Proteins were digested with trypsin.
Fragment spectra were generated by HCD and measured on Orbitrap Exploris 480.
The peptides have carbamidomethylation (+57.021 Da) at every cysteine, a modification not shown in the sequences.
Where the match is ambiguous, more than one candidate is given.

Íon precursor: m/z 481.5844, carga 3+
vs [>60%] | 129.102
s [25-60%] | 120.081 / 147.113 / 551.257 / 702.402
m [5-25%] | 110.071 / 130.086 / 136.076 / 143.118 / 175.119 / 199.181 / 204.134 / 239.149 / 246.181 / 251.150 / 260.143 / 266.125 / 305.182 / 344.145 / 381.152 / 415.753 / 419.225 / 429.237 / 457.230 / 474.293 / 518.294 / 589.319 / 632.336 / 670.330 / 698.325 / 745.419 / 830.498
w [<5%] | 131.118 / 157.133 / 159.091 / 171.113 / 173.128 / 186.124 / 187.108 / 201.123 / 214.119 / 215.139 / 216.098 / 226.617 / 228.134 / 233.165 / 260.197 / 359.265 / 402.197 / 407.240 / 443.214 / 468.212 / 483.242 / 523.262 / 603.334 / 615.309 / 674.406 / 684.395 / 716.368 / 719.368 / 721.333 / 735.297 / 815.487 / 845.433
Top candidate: HQDVAFINVNTGK - 99%
Elemental formula: C63H99N19O20
Error: -0.0 ppm
Explained intensity: 62%
Residues the ladder does not order: H1-Q2, V4-A5
Assigned peaks: 129.102 = y1-H2O+; 120.081 = F immonium; 147.113 = y1+; 551.257 = b5+; 632.336 = y6+; 110.071 = H immonium; 698.325 = b6+; 130.086 = y1-NH3+; 419.225 = y4+; 589.319 = y11++; 143.118 = int. VA-CO; 305.182 = y3+; 518.294 = y5+; 381.152 = b3+; 266.125 = b2+; 745.419 = y7+; 670.330 = a6+; 204.134 = y2+; 615.309 = y6-NH3+; 186.124 = y2-H2O+; 187.108 = y2-NH3+; 228.134 = int. IN; 214.119 = int. NV; 171.113 = int. VA; 523.262 = a5+; 216.098 = int. NT; 402.197 = y4-NH3+